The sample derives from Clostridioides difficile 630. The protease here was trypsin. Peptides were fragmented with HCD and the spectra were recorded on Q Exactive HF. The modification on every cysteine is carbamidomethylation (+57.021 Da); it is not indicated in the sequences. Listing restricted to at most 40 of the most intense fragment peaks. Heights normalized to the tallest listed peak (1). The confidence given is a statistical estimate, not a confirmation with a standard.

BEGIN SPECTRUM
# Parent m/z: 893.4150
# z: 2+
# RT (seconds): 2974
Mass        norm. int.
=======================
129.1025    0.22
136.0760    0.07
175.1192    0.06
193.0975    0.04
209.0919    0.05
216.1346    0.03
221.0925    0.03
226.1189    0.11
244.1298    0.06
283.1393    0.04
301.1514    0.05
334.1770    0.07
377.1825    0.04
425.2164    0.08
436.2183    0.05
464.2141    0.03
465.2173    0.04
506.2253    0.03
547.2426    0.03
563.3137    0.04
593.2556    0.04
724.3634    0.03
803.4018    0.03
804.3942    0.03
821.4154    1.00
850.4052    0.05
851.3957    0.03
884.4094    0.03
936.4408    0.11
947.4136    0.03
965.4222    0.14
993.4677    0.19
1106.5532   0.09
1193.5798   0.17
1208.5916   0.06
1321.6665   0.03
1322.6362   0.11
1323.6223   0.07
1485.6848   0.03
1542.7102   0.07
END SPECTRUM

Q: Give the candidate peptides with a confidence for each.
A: DKGYESGIDPGLESYR 0.99

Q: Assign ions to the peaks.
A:
| m/z | ion |
|---|---|
| 175.12 | y1 |
| 425.22 | y3 |
| 724.36 | y6 |
| 821.42 | y7 |
| 936.44 | y8 |
| 1106.55 | y10 |
| 1193.58 | y11 |
| 1485.68 | y13 |
| 1542.71 | y14 |
| 244.13 | b2 |
| 301.15 | b3 |
| 464.21 | b4 |
| 593.26 | b5 |
| 965.42 | b9 |
| 803.40 | y7-H2O |
| 804.39 | y7-NH3 |
| 226.12 | b2-H2O |
| 283.14 | b3-H2O |
| 947.41 | b9-H2O |
| 216.13 | a2 |
| 436.22 | a4 |
| 884.41 | parent-H2O++ |
| 193.10 | int(GY-CO) |
| 221.09 | int(GY) |
| 136.08 | Y immonium |